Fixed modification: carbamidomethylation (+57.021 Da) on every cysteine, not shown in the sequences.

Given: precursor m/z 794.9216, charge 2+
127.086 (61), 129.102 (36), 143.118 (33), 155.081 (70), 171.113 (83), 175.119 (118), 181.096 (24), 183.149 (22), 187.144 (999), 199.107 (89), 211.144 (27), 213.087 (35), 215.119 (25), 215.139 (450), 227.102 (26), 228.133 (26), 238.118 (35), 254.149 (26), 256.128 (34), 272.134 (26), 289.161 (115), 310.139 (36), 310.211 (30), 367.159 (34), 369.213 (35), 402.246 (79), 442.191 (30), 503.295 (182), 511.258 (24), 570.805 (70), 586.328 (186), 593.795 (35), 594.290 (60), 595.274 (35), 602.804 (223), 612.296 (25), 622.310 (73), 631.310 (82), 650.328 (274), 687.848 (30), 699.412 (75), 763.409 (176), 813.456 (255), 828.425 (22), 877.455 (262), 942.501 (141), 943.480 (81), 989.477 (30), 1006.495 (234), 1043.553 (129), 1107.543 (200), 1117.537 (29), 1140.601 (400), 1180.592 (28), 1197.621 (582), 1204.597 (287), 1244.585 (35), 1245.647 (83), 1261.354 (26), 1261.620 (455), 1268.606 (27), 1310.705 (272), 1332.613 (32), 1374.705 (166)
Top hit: TILGPTENIM(ox)TINR [0.99]
Modified residues: oxidation on M10; Molecular formula: C67H117N19O23S; Monoisotopic mass: 1587.8290 Da; Intensity explained: 91%; Neutral mass: 1587.829 Da; Residues whose order the peaks leave open: T1-I2
Fragment assignments:
m/z 127.086: internal GP-CO
m/z 143.118: internal LG-CO
m/z 155.081: internal GP
m/z 171.113: internal LG
m/z 175.119: y1
m/z 181.096: internal PT-H2O
m/z 187.144: a2
m/z 199.107: internal PT
m/z 215.139: b2
m/z 228.133: internal NI
m/z 238.118: internal GPT-H2O
m/z 256.128: internal GPT
m/z 272.134: y2-NH3
m/z 289.161: y2
m/z 310.211: b3-H2O
m/z 369.213: internal LGPT
m/z 402.246: y3
m/z 442.191: internal PTEN
m/z 503.295: y4
m/z 570.805: y10-CH4SO++
m/z 586.328: y5-CH4SO
m/z 593.795: y10-H2O++
m/z 594.290: y10-NH3++
m/z 602.804: y10++
m/z 622.310: y11-H2O++
m/z 631.310: y11++
m/z 650.328: y5
m/z 687.848: y12++
m/z 699.412: y6-CH4SO
m/z 763.409: y6
m/z 813.456: y7-CH4SO
m/z 877.455: y7
m/z 942.501: y8-CH4SO
m/z 989.477: y8-NH3
m/z 1006.495: y8
m/z 1043.553: y9-CH4SO
m/z 1107.543: y9
m/z 1140.601: y10-CH4SO
m/z 1197.621: y11-CH4SO
m/z 1204.597: y10
m/z 1244.585: y11-NH3
m/z 1261.620: y11
m/z 1310.705: y12-CH4SO
m/z 1374.705: y12

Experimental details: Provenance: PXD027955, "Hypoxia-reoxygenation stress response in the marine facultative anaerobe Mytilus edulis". The sample is from Mytilus edulis. Digestive gland mitochondria; Pro-Q Diamond phosphoprotein enrichment; short SDS-PAGE, in-gel reduction, alkylation, trypsin digestion, StageTip cleanup; nano-LC reversed phase ESI-MS/MS on Q Exactive Plus, label-free. Conditions of this sample: material: digestive gland mitochondria; extract: phosphoprotein enrichment; treatment: normoxic control. Protein cleavage by trypsin.